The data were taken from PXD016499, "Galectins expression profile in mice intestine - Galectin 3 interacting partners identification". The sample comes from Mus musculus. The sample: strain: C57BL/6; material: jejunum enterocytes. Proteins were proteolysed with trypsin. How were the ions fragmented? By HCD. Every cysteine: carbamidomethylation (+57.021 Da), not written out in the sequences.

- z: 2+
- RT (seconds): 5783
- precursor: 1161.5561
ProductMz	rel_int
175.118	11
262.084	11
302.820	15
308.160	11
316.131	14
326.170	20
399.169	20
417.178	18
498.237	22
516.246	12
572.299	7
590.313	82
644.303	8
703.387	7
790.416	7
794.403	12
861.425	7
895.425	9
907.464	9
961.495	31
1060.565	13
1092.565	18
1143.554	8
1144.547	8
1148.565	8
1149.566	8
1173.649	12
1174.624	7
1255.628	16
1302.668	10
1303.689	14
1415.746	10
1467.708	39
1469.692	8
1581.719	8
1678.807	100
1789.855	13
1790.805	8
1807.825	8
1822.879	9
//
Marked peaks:
ion	m/z
y1	175.118
int. CT	262.084
b2	316.131
b3-H2O	399.169
b3	417.178
b4-H2O	498.237
b4	516.246
b5	644.303
y6	794.403
y16-NH3++	895.425
y8-NH3	961.495
y10	1092.565
y11	1255.628
y13	1467.708
y15	1678.807
Candidate: (+42.01)-ICTVQPNPDYGGAITFLEER - 0.40
Measured neutral mass: 2321.098 Da